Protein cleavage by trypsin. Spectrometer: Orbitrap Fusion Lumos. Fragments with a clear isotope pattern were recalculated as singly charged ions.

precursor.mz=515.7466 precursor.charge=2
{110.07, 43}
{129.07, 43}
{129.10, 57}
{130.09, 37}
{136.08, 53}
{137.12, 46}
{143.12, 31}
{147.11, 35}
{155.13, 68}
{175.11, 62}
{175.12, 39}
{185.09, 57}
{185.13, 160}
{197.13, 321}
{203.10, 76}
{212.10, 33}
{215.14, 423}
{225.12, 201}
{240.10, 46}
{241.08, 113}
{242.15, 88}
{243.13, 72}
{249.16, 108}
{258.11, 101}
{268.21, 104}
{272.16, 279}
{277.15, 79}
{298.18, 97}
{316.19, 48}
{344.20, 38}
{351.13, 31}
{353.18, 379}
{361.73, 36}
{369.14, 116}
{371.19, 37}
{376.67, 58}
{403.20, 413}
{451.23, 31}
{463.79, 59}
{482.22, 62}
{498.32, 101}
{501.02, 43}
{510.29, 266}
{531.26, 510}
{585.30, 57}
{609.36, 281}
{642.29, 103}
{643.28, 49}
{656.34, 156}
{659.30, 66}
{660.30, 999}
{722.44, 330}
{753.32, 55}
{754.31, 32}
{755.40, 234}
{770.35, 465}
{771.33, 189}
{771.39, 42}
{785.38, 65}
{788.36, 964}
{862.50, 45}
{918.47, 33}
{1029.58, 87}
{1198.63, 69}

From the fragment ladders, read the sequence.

The neutral mass calculated from the precursor m/z 515.7466 and charge 2+ is 1029.479 Da.

Series: y; read from: C-terminus; start: water plus a proton (19.018):
y1 185.13: +166.11 = R(+10.01)
y2 272.16: +87.03 = S
y3 403.20: +131.04 = M
y4 531.26: +128.06 = Q
y5 660.30: +129.04 = E
y6 788.36: +128.06 = Q
The last y ion falls 242.13 short of MH+, which corresponds to maybe E + L/I, or K + N; order not shown

b series (read from the N-terminus; start 1.007, a proton):
b2 243.13: +242.12 = maybe E + L/I, or K + N; order not shown
b3 371.19: +128.06 = Q

That gives (242.12 Da)QEQMSR[+10.0083]; these steps do not settle the rest.

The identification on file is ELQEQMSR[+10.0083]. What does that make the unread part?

242.12: EL, 242.127 by calculation
The peptide's calculated mass is 1029.479 Da.

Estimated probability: 99%
Annotated peaks: 660.30 y5 | 788.36 y6 | 531.26 y4 | 770.35 y6-H2O | 215.14 a2 | 403.20 y3 | 353.18 b3-H2O | 272.16 y2 | 225.12 b2-H2O | 771.33 y6-NH3 | 185.13 y1 | 642.29 y5-H2O | 258.11 internal-QE | 242.15 internal-LQ | 243.13 b2 | 482.22 b4-H2O | 240.10 internal-QE-H2O | 371.19 b3 | 451.23 y7(2+)